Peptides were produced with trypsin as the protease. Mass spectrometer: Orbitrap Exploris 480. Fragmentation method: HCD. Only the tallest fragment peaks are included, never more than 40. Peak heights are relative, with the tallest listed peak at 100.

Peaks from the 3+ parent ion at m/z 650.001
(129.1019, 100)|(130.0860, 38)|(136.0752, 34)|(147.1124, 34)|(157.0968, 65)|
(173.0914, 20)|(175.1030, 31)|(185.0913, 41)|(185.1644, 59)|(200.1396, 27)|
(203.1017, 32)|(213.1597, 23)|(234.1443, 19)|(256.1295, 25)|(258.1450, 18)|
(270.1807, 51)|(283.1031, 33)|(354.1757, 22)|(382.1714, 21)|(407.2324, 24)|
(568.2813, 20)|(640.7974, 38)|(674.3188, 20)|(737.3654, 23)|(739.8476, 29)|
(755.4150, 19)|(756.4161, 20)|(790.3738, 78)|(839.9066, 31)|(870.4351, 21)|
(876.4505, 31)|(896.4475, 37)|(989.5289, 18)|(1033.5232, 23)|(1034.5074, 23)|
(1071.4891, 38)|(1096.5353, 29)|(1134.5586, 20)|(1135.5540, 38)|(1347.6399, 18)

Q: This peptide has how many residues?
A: Length: 18 residues.

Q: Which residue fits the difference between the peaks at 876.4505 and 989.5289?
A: The gap comes to 113.0784. The residue that fits is leucine or isoleucine (L/I), residue mass 113.0841.

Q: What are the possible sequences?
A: GVLVTMNDEIQSGRDVSK
Conf.: 0.99

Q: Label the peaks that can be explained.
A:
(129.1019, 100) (a2)|(130.0860, 38) (y1-NH3)|(136.0752, 34) (unknown)|(147.1124, 34) (y1)|(157.0968, 65) (b2)|
(173.0914, 20) (unknown)|(175.1030, 31) (unknown)|(185.0913, 41) (unknown)|(185.1644, 59) (int VL-CO)|(200.1396, 27) (unknown)|
(203.1017, 32) (unknown)|(213.1597, 23) (int VL)|(234.1443, 19) (y2)|(256.1295, 25) (unknown)|(258.1450, 18) (unknown)|
(270.1807, 51) (b3)|(283.1031, 33) (unknown)|(354.1757, 22) (unknown)|(382.1714, 21) (unknown)|(407.2324, 24) (unknown)|
(568.2813, 20) (unknown)|(640.7974, 38) (unknown)|(674.3188, 20) (unknown)|(737.3654, 23) (unknown)|(739.8476, 29) (y13^2)|
(755.4150, 19) (unknown)|(756.4161, 20) (unknown)|(790.3738, 78) (y14^2)|(839.9066, 31) (y15^2)|(870.4351, 21) (unknown)|
(876.4505, 31) (y8)|(896.4475, 37) (y16^2)|(989.5289, 18) (y9)|(1033.5232, 23) (unknown)|(1034.5074, 23) (unknown)|
(1071.4891, 38) (unknown)|(1096.5353, 29) (unknown)|(1134.5586, 20) (unknown)|(1135.5540, 38) (unknown)|(1347.6399, 18) (y12)

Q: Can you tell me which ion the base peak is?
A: For m/z 129.1019, the assignment is a2: the first 2 residues (GV), charge 1+, minus CO.

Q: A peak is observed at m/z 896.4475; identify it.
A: What appears at m/z 896.4475 is y16^2, namely the last 16 residues (LVTMNDEIQSGRDVSK), charge 2+.